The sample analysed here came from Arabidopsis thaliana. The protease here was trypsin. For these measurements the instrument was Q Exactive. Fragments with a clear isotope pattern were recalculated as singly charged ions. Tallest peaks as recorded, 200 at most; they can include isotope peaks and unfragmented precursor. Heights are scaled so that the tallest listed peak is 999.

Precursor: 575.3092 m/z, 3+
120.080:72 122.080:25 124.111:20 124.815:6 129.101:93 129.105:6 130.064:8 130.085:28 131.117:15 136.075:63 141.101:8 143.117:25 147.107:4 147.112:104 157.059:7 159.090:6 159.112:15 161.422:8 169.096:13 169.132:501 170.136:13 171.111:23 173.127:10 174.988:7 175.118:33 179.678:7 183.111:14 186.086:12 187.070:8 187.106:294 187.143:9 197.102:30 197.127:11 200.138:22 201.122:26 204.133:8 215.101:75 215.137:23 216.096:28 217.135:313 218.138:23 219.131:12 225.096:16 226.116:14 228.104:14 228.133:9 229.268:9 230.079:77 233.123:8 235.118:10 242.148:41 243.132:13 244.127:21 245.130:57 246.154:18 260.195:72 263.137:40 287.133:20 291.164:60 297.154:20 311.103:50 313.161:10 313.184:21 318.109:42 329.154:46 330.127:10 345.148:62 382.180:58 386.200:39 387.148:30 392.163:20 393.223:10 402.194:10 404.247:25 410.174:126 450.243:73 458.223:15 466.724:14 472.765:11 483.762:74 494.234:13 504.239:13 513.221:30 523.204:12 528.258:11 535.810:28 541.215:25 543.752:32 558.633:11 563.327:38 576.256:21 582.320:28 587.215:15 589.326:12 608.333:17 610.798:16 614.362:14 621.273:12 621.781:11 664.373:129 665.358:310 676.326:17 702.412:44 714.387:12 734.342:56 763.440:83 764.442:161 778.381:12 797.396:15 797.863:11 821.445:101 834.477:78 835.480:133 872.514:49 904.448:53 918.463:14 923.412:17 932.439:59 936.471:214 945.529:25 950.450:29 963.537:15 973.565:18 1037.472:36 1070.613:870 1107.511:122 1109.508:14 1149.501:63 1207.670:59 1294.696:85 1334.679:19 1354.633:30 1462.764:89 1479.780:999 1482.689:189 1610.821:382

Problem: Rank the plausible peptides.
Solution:
1. LMGQSHPTGLTNNLLK [99%]

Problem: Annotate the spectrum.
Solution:
  147.112 y1+
  260.195 y2+
  187.143 y3++
  702.412 y6+
  872.514 y8+
  973.565 y9+
  1070.613 y10+
  535.810 y10++
  1207.670 y11+
  1294.696 y12+
  1479.780 y14+
  1610.821 y15+
  245.130 b2+
  676.326 b13++
  129.101 y1-H2O+
  130.085 y1-NH3+
  1462.764 y14-NH3+
  797.396 y15-NH3++
  217.135 a2+
  143.117 GL-CO internal
  171.111 GL internal
  186.086 GQ internal
  197.102 SH-CO internal
  197.127 LT-H2O internal
  200.138 NL-CO internal
  215.137 LT internal
  216.096 QS internal
  225.096 SH internal
  228.133 NL internal
  235.118 HP internal
  386.200 GLTN internal
  410.174 GQSH internal
  218.138 a2+ isotope